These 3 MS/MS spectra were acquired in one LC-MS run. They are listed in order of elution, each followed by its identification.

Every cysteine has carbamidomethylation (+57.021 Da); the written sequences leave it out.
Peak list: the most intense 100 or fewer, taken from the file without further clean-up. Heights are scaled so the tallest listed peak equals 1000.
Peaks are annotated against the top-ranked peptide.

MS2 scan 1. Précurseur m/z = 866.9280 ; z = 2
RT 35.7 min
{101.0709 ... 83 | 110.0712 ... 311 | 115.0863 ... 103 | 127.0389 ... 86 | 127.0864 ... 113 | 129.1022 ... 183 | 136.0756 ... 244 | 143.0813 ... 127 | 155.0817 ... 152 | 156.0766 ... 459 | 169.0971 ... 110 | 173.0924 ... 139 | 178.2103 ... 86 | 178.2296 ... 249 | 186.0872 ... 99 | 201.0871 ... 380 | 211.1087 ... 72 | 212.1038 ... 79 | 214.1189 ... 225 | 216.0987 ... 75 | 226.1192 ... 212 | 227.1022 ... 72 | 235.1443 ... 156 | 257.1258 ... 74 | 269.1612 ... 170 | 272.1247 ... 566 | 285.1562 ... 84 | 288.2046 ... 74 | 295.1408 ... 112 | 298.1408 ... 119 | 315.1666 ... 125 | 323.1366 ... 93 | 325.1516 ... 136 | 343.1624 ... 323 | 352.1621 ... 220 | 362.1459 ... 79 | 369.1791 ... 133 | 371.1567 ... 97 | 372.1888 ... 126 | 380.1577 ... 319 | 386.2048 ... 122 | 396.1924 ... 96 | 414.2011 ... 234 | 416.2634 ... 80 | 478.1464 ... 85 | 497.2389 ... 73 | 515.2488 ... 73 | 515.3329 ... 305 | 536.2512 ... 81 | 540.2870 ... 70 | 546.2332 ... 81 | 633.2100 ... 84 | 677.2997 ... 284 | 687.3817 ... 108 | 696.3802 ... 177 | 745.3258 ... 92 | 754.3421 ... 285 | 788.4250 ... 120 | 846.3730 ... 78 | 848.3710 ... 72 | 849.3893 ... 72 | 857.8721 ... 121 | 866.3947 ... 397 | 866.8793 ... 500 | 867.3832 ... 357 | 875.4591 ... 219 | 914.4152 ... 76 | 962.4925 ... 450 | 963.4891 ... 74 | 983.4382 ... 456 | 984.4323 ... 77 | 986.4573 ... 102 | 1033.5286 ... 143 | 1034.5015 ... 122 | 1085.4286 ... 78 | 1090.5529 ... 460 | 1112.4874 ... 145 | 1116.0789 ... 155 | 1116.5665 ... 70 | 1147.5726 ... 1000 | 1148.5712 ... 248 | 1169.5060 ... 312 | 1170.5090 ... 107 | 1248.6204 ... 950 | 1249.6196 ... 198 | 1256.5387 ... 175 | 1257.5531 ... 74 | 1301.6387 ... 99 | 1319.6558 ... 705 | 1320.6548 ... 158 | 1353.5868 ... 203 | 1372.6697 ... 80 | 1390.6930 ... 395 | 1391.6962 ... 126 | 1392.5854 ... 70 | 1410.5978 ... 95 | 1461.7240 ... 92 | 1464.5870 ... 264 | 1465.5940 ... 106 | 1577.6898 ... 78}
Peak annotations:
* 1147.5726 = y12
* 1248.6204 = y13
* 1319.6558 = y14
* 272.1247 = b3
* 1090.5529 = y11
* 962.4925 = y9
* 1390.6930 = y15
* 201.0871 = b2
* 343.1624 = b4
* 515.3329 = y4
* 1148.5712 = y12 isotope
* 414.2011 = b5
* 214.1189 = int AAA
* 875.4591 = y8
* 1249.6196 = y13 isotope
* 1320.6548 = y14 isotope
* 1033.5286 = y10
* 173.0924 = a2
* 325.1516 = b4-H2O
* 143.0813 = int AA
* 1391.6962 = y15 isotope
* 315.1666 = a4
* 386.2048 = a5
* 788.4250 = y7
* 687.3817 = y6
* 115.0863 = int AA-CO
* 186.0872 = int GGA
* 1301.6387 = y14-H2O
* 396.1924 = b5-H2O
* 1461.7240 = y16
* 285.1562 = int AAAA
* 101.0709 = imm(Q)
* 416.2634 = y3
* 216.0987 = int TGG
* 963.4891 = y9 isotope
* 288.2046 = y2
Best candidate: AEAAAATGGASSTGDVQRL 0.99
Molecular formula: C69H117N23O29
Monoisotopic mass: 1731.8388 Da
Matched intensity: 47%
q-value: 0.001
Neutral mass: 1731.841 Da

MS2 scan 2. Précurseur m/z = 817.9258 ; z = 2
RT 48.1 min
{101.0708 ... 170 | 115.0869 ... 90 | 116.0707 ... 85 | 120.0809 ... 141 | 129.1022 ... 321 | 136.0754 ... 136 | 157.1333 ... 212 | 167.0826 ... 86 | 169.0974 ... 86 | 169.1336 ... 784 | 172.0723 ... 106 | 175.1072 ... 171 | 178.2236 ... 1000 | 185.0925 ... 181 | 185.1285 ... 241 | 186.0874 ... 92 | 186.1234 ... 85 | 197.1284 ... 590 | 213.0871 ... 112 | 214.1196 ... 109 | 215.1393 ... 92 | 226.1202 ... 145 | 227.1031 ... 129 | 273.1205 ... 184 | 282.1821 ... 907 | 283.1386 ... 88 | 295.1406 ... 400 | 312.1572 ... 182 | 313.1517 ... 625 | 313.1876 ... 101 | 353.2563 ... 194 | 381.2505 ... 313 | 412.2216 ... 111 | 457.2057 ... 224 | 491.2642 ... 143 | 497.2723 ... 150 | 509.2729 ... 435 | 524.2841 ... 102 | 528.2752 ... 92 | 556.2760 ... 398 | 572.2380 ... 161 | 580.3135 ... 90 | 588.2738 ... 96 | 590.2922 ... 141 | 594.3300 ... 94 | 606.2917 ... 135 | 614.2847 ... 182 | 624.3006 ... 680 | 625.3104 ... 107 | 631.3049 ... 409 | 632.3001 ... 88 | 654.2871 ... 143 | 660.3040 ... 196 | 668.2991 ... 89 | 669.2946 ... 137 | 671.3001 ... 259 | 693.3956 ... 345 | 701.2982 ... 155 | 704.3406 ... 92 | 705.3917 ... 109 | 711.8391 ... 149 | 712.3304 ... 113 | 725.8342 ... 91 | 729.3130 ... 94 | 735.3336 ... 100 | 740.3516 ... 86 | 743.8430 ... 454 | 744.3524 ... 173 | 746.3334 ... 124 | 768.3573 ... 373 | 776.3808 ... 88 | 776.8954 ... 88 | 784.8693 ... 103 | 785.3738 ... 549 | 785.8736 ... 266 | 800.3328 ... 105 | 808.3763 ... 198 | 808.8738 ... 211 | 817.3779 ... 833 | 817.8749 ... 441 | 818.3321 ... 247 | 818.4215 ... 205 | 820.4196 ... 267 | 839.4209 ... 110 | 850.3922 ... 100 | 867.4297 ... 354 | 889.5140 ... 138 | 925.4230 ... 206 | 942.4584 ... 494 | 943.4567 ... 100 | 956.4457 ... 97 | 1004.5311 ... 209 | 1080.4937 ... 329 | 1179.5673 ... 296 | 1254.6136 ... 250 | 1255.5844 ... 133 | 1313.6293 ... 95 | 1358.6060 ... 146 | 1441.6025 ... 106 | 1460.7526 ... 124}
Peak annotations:
* 282.1821 = b3
* 624.3006 = int PSQPVD
* 313.1517 = int PSQ
* 942.4584 = y10
* 509.2729 = int PVPSQ
* 631.3049 = y7
* 295.1406 = int PSQ-H2O
* 556.2760 = int PSTGNV
* 693.3956 = b7
* 381.2505 = b4
* 1254.6136 = y13
* 185.1285 = b2
* 457.2057 = int PSTGN
* 157.1333 = a2
* 1004.5311 = b10
* 925.4230 = y10-NH3
* 353.2563 = a4
* 273.1205 = int TGN
* 312.1572 = int PVD
* 614.2847 = y7-NH3
* 175.1072 = y2
* 101.0708 = imm(Q)
* 889.5140 = b9
* 746.3334 = y8
* 1460.7526 = b15
* 412.2216 = int VPSQ
* 943.4567 = y10 isotope
* 729.3130 = y8-NH3
Best candidate: ALPVPSQPVDPSTGNVG 0.99
Molecular formula: C71H115N19O25
Monoisotopic mass: 1633.8312 Da
Matched intensity: 37%
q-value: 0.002
Protein match: Bifunctional inhibitor/plant lipid transfer protein/seed storage helical domain-containing protein (LOC123449766, A0A8I6YKH0)
Organism: Hordeum vulgare
Neutral mass: 1633.837 Da

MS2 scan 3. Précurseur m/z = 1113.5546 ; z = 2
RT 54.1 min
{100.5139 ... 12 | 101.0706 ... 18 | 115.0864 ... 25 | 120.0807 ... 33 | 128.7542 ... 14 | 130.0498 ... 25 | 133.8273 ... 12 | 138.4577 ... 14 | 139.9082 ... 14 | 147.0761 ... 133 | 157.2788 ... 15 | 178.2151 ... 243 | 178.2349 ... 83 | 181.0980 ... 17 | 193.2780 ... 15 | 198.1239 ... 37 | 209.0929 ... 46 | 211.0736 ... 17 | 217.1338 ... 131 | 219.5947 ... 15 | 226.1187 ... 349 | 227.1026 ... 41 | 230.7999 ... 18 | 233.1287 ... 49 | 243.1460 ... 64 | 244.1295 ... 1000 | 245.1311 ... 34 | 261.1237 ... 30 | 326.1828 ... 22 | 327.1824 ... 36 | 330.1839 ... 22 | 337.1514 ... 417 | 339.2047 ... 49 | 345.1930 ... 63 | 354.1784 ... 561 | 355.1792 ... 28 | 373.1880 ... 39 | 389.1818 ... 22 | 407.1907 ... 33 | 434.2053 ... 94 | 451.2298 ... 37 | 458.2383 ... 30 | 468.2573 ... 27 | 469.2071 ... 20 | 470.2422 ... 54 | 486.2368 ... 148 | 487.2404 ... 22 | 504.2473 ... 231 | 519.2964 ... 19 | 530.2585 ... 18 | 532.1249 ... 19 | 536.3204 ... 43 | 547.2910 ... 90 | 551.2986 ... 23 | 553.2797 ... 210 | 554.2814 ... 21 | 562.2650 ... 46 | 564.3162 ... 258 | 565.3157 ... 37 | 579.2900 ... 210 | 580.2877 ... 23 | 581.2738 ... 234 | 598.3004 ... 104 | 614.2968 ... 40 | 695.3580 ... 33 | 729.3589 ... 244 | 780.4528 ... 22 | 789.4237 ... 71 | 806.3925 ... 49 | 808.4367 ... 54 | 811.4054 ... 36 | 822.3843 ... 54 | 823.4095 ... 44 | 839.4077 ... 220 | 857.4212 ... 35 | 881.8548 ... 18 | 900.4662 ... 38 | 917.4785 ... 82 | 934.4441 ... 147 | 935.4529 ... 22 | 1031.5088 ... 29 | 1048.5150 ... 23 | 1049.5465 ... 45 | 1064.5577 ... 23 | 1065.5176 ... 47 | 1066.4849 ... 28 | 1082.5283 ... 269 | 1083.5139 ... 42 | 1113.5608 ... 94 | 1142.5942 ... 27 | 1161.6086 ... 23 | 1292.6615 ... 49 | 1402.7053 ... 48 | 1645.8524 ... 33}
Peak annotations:
* 244.1295 = y2
* 354.1784 = int PQQ
* 337.1514 = b3
* 226.1187 = y2-H2O
* 1082.5283 = y9
* 564.3162 = int PQQPI
* 729.3589 = y6
* 581.2738 = b5
* 504.2473 = y4
* 553.2797 = a5
* 579.2900 = int PQQPQ
* 486.2368 = y4-H2O
* 934.4441 = b8
* 147.0761 = y1
* 217.1338 = int PF-CO
* 598.3004 = int PFPQQ
* 434.2053 = b4
* 1113.5608 = parent++
* 470.2422 = int PQPF
* 339.2047 = int QPI
* 806.3925 = b7
* 1292.6615 = y11
* 233.1287 = int PY-CO
* 209.0929 = b2
* 227.1026 = y2-NH3
* 373.1880 = int QPF
* 451.2298 = int PQQP
* 565.3157 = int PQQPI isotope
* 857.4212 = y7
* 245.1311 = int PF
* 407.1907 = y3
* 120.0807 = imm(F)
* 1645.8524 = y14
* 695.3580 = int PQPFPQ
* 261.1237 = int PY
* 1031.5088 = b9
* 355.1792 = int PQQ isotope
* 130.0498 = y1-NH3
* 935.4529 = b8 isotope
* 487.2404 = y4-H2O isotope
* 389.1818 = y3-H2O
* 554.2814 = a5 isotope
* 101.0706 = imm(Q)
* 181.0980 = a2
Best candidate: [Gln->pyro-Glu]-QPQPFPQQPIPQQPQPYPQ 0.99
Molecular formula: C104H148N26O29
Monoisotopic mass: 2225.0906 Da
Matched intensity: 73%
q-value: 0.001
Protein match: B hordein (C7FB16)
Organism: Hordeum vulgare
Neutral mass: 2225.095 Da

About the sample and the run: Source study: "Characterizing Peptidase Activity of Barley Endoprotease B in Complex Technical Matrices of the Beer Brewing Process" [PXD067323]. Species in the dataset: Hordeum vulgare subsp. vulgare and Komagataella phaffii. The experiment did not involve protease digestion of the sample. Instrument used: Orbitrap Fusion Lumos. Fragmentation used: HCD.